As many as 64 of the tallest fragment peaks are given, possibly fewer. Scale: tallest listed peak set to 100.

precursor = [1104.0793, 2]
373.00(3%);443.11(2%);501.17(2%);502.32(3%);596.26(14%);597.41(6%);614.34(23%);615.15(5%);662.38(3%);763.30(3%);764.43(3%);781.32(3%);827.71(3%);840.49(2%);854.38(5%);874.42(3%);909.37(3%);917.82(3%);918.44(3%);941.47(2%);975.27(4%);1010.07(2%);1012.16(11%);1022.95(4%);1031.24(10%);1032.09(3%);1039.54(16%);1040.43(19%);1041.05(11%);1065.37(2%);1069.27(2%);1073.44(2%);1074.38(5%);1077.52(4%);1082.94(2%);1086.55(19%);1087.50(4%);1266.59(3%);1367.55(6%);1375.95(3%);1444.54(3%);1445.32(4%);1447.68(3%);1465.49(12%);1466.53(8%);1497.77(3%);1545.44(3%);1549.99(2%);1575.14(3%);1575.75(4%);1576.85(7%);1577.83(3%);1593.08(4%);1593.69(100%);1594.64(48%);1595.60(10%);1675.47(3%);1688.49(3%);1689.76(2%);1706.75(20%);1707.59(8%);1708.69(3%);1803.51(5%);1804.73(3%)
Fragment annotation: y_5 = 662.38; y_6 +T = 763.30; y_8 +FE = 1039.54; y_10 +NL = 1266.59; y_11 +T = 1367.55; y_13 +PE = 1593.69; y_14 +L = 1706.75; y_15^2+ +K = 917.82; y_17^2+ +GM = 1012.16; b_4 = 373.00; b_5 +K = 501.17; b_6 +L = 614.34; b_8 +PE = 840.49; b_9 +T = 941.47; b_13 = 1444.54; b_18^2+ = 1031.24; y_7-H2O = 874.42; y_13-H2O = 1575.75; y_14-NH3 = 1689.76; b_6-H2O = 596.26; b_6-H2O isotope = 597.41; b_6 isotope = 615.15; y_13 isotope = 1594.64; y_14 isotope = 1707.59
Sequence: ALGMKLPETNLFETEETRK
Match confidence: firm, 99%
Close rivals: none close
Modifications: none
Molecular formula: C96H159N25O32S
Theoretical neutral mass: 2206.1304 Da
Explained intensity: 61%
Backbone bonds with an ion: 10 of 18
Protein: Lysine--tRNA ligase (KARS1, Q15046)
Location: 403-421
Residues whose order the peaks leave open: A1-L2, G3-M4, P7-E8, N10-L11, F12-E13, E15-R18

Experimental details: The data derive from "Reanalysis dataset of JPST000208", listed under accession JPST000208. The sample derives from Homo sapiens. Protease for the digest: trypsin. Acquisition instrument: LTQ Orbitrap Velos. Fragment m/z values are accurate only to about 0.5.